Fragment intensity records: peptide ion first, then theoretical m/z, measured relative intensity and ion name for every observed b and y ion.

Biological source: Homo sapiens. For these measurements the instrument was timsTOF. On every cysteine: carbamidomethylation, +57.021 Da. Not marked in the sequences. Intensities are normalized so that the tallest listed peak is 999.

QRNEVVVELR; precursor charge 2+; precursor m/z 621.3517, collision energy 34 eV
288.203 999 y2+
417.246 534 y3+
516.314 519 y4+
528.253 395 b4+
615.382 434 y5+
714.451 775 y6+
726.389 349 b6+
825.458 441 b7+
843.493 550 y7+
954.500 805 b8+
957.536 325 y8+
1067.584 364 b9+

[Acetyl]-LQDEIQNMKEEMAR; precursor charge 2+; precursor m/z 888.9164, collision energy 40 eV
246.156 805 y2+
284.160 333 b2+
377.197 389 y3+
506.239 319 y4+
528.230 319 b4+
635.282 742 y5+
641.314 999 b5+
763.377 437 y6+
769.373 298 b6+
883.416 201 b7+
894.417 361 y7+
1008.460 312 y8+
1136.519 437 y9+
1249.603 229 y10+
1493.672 756 y12+
1621.731 687 y13+

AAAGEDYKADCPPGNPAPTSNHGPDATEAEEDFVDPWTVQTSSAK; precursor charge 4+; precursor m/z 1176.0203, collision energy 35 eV
493.262 488 y5+
552.788 639 y10++
610.301 726 y11++
621.320 679 y6+
720.389 801 y7+
821.436 999 y8+
843.365 621 b17++
855.404 540 y15++
1007.516 685 y9+
1104.568 267 y10+
1152.463 488 b11+
1163.521 743 y21++
1219.595 453 y11+
1318.664 209 y12+
1465.732 308 y13+
1496.636 453 b30++

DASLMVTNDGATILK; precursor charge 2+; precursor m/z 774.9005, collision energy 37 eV
260.197 104 y2+
274.103 179 b3+
373.281 214 y3+
387.187 943 b4+
474.329 330 y4+
518.228 542 b5+
545.366 175 y5+
602.387 235 y6+
617.296 255 b6+
717.414 283 y7+
718.344 193 b7+
831.457 291 y8+
832.387 118 b8+
932.505 999 y9+
947.414 104 b9+
1031.573 681 y10+
1075.472 106 b11+
1162.614 405 y11+
1176.520 71 b12+
1275.698 334 y12+
1362.730 91 y13+

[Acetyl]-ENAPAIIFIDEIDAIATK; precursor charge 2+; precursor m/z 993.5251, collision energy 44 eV
286.103 838 b2+
319.198 572 y3+
357.140 894 b3+
432.282 765 y4+
454.193 451 b4+
503.319 725 y5+
525.230 999 b5+
618.346 878 y6+
638.314 298 b6+
731.430 644 y7+
751.398 725 b7+
860.472 387 y8+
898.467 403 b8+
975.499 427 y9+
1011.551 411 b9+
1088.583 467 y10+
1126.578 298 b10+
1235.652 572 y11+
1348.736 234 y12+
1368.705 403 b12+
1461.820 459 y13+
1629.910 991 y15+

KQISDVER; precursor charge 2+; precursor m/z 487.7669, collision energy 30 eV
257.161 461 b2+
304.162 516 y2+
403.230 489 y3+
518.257 662 y4+
572.304 418 b5+
605.289 548 y5+
671.372 467 b6+
718.373 999 y6+
800.415 380 b7+
846.432 353 y7+

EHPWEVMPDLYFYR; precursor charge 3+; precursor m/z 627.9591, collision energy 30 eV
267.109 171 b2+
338.182 102 y2+
364.162 126 b3+
485.251 269 y3+
487.243 805 y7++
550.241 137 b4+
552.763 296 y8++
617.782 271 b10++
648.314 602 y4+
679.283 274 b5+
761.398 506 y5+
778.352 999 b6+
808.384 159 y12++
876.425 297 y6+
909.392 260 b7+
973.478 265 y7+
1104.518 153 y8+
1121.472 201 b9+
1234.556 48 b10+
1332.629 66 y10+
1397.620 78 b11+

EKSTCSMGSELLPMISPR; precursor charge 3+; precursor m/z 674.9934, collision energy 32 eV
407.236 965 y7++
463.778 248 y8++
484.694 939 b9++
528.299 999 y9++
600.326 376 y11++
662.300 862 b12++
700.381 529 y6+
968.381 768 b9+
1055.592 521 y9+
1210.508 675 b11+

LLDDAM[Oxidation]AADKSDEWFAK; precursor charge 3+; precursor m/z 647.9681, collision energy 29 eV
227.175 292 b2+
342.202 305 b3+
365.218 332 y3+
457.229 116 b4+
551.298 319 y4+
563.264 275 y9++
598.783 368 y10++
680.340 193 y5+
707.819 465 y12++
743.338 820 y13++
795.367 159 y6+
800.851 292 y14++
858.365 999 y15++
882.399 256 y7+
914.907 660 y16++
932.403 129 b9+
1196.558 193 y10+

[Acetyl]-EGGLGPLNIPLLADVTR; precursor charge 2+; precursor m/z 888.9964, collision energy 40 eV
229.082 691 b2+
375.235 259 y3+
399.187 173 b4+
456.209 421 b5+
490.262 413 y4+
553.262 402 b6+
561.299 203 y5+
666.346 330 b7+
674.383 143 y6+
780.389 188 b8+
787.467 323 y7+
884.520 999 y8+
893.473 327 b9+
997.604 297 y9+
1111.647 304 y10+
1321.784 315 y12+
1378.805 165 y13+

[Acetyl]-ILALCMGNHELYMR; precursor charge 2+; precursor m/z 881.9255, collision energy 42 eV
269.186 999 b2+
306.159 644 y2+
340.223 630 b3+
453.307 659 b4+
469.223 304 y3+
582.307 427 y4+
613.338 253 b5+
711.349 348 y5+
744.378 398 b6+
848.408 695 y6+
962.451 500 y7+
1019.473 695 y8+
1150.513 500 y9+
1310.544 261 y10+
1423.628 224 y11+
1494.665 514 y12+

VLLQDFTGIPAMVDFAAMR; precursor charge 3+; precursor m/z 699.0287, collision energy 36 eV
213.160 426 b2+
448.234 465 y4+
554.768 558 y10++
569.329 318 b5+
595.302 209 y5+
710.329 999 y6+
809.397 681 y7+
874.467 658 b8+
940.438 232 y8+
987.551 426 b9+
1011.475 705 y9+
1108.528 302 y10+